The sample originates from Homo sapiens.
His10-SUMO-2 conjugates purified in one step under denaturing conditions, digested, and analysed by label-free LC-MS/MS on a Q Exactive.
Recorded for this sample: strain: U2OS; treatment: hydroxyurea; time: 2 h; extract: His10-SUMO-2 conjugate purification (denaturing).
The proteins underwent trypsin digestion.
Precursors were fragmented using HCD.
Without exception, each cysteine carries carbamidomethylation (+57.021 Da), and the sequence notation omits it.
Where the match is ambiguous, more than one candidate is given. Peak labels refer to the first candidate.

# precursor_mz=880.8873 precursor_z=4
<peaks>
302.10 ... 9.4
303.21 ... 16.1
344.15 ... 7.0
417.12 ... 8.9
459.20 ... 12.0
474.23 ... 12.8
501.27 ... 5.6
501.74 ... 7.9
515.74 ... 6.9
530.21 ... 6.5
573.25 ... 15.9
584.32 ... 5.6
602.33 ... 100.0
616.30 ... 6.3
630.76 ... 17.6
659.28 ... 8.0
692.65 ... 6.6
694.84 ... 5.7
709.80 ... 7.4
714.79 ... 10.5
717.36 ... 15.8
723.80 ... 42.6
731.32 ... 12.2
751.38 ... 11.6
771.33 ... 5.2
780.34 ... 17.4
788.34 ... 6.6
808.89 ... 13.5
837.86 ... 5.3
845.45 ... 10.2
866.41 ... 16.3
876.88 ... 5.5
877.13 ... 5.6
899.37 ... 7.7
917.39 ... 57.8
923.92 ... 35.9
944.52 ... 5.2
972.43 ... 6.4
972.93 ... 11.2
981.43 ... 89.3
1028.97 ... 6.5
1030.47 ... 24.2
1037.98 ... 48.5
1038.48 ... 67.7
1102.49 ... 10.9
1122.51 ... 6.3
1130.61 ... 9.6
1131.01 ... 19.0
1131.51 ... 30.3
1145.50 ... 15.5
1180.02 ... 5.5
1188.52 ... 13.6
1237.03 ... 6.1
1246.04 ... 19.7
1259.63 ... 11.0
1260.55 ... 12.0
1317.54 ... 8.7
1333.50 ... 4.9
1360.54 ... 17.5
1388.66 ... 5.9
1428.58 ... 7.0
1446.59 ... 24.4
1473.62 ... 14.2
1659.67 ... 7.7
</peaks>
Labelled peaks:
  302.10 int. DGE
  303.21 y_2
  344.15 int. IDD
  417.12 int. DDGE
  459.20 b_8²⁺
  501.27 b_4
  515.74 b_9²⁺
  573.25 b_10²⁺
  584.32 y_5-H2O
  602.33 y_5
  616.30 b_5
  630.76 b_11²⁺
  659.28 b_12²⁺
  694.84 y_12²⁺
  714.79 b_13-H2O²⁺
  717.36 y_6
  723.80 b_13²⁺
  731.32 b_6
  751.38 y_13²⁺
  771.33 b_14-H2O²⁺
  780.34 b_14²⁺
  788.34 b_7
  808.89 y_14²⁺
  837.86 b_15²⁺
  845.45 y_7
  866.41 y_15²⁺
  899.37 b_8-H2O
  917.39 b_8
  923.92 y_16²⁺
  944.52 y_8
  972.43 y_17-H2O²⁺
  972.93 y_17-NH3²⁺
  981.43 y_17²⁺
  1028.97 y_18-H2O²⁺
  1030.47 b_9
  1037.98 y_18²⁺
  1038.48 y_18²⁺ iso1
  1102.49 y_19²⁺
  1122.51 y_20-NH3²⁺
  1131.01 y_20²⁺
  1131.51 y_20²⁺ iso1
  1145.50 b_10
  1180.02 y_21-NH3²⁺
  1188.52 y_21²⁺
  1237.03 y_22-H2O²⁺
  1246.04 y_22²⁺
  1259.63 y_11
  1317.54 b_12
  1388.66 y_12
  1428.58 b_13-H2O
  1446.59 b_13
Rank 1: KKEDDDGEIDDGEIDDDDLEEGEVKDPSDRK [0.99]
PTMs: none | Formula: C141H222N38O67 | Explained intensity: 89% | Bond coverage: 22 of 30 | Taxon: Homo sapiens | Measured neutral mass: 3519.520 Da | Order taken from the database: K1-D4, E21-E23, P27-D29, R30-K31